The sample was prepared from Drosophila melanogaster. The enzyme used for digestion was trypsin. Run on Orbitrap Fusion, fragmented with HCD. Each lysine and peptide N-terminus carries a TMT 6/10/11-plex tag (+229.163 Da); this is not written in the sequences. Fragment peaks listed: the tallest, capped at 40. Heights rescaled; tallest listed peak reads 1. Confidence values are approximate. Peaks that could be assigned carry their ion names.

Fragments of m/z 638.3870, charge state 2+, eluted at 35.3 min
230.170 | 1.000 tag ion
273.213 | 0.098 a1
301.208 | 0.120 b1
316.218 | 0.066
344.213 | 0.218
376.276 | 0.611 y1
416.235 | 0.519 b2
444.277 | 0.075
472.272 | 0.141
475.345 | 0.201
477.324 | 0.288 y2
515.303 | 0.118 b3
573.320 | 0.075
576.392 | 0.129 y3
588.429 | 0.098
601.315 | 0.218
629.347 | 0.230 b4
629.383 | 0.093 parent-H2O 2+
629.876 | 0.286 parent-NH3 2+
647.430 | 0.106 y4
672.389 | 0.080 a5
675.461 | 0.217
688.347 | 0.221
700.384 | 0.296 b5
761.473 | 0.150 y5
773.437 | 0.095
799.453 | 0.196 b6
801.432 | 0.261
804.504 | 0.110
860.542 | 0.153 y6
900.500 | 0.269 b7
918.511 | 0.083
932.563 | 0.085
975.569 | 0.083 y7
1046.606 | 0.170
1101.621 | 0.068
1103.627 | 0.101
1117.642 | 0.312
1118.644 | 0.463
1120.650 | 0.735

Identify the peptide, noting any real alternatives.
ADVNAVTK 99%

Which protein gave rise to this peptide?
LP22840p (CG5822, Q7KTP7), residues 84 to 91.

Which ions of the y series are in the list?
y1, y2, y3, y4, y5, y6 and y7.

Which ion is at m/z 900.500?
The signal at m/z 900.500 is annotated b7: the first 7 residues (ADVNAVT), charge 1+.